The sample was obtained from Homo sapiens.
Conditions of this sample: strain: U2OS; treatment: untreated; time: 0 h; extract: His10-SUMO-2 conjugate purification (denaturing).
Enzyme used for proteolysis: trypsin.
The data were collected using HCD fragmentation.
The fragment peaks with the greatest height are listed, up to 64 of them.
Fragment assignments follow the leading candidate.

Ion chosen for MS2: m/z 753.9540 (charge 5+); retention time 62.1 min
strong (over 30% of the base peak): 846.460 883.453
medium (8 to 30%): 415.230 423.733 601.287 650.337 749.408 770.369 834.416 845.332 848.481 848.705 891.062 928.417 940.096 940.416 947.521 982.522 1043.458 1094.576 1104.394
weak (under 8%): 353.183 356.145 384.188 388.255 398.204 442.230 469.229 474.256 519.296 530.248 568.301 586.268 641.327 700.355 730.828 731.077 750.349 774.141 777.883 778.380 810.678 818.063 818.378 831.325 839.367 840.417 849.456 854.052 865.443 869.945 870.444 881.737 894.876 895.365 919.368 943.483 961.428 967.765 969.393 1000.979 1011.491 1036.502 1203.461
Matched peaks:
y8: 846.460
b8: 883.453
b24+++: 891.062
y6: 650.337
b7: 770.369
y8++: 423.733
b19++: 1043.458
y25+++: 928.417
y10: 1094.576
b4: 415.230
internal-PVMMAA: 601.287
y7: 749.408
b9: 982.522
b4-NH3: 398.204
y26+++: 961.428
internal-PEEL: 469.229
internal-PEE: 356.145
y5: 519.296
y4: 388.255
b6: 641.327
b8++: 442.230
internal-PSC(cam)LQ: 586.268
internal-PEELV: 568.301
y15++: 840.417
precursor-NH3^5: 750.349
b22+++: 810.678
internal-PVMMA: 530.248
y9++: 474.256
internal-TGQP: 384.188
b8-H2O: 865.443
Proposed peptides: {"KTGQPEELVSC(cam)SDC(cam)GRSGHPSC(cam)LQFTPVMMAAVK at M+1": "90%"}
Modified residues: carbamidomethylation on C11, carbamidomethylation on C14 and carbamidomethylation on C22
Formula: C156H254N46O52S5
Monoisotopic mass: 3763.7249 Da
Bond coverage: 14 of 33
Taxon: Homo sapiens
Observed mass: 3764.734 Da (M+1 peak)
Residues whose order the peaks leave open: K1-Q4, P5-E6, S10-H19, P20-C22, L23-Q24, A31-K34